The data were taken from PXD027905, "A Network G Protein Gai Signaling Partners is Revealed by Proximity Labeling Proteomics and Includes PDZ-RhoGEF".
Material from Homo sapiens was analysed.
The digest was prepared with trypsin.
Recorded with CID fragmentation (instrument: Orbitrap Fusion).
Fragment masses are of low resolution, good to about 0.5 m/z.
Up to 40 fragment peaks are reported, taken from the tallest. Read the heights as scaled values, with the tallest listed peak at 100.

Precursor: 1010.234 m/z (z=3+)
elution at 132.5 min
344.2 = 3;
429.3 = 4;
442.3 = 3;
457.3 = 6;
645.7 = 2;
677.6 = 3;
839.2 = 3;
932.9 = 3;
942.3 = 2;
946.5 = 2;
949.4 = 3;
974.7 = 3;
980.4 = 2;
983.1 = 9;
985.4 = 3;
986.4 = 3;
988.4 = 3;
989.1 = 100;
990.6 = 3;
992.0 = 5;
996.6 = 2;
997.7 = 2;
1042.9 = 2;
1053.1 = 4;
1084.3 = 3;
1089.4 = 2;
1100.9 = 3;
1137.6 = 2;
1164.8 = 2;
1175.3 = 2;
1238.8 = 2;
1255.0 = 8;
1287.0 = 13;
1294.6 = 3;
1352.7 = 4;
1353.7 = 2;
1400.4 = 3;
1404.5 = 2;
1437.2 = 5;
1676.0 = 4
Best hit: [TMT6plex]-NIPM[Oxidation]K[TMT6plex]PPTPLLNTTSSLSGYPLGR
Probability: 99%
Alternatives: none found
Mods: a TMT 6/10/11-plex tag on the N-terminus, oxidation on M4 and a TMT 6/10/11-plex tag on K5; Chemical formula: C130[13C]8H228N32[15N]2O39S; Calculated mass: 3027.6833 Da; Intensity explained: 22%; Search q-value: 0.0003; From protein: Pleckstrin homology-like domain family B member 2 (PHLDB2, Q86SQ0); Residues the ladder does not order: P3-M4, K5-T8, P9-L11, N12-T13, T14-S15, L17-Y20, P21-R24
Peak annotations:
y22++	1287.0
b2	457.3
y16	1676.0
y13	1352.7
a2	429.3
y4	442.3
b16++	1084.3
y9	949.4
b1	344.2
y11	1137.6
y20++	1164.8
b13++	946.5
b18-H2O++	1175.3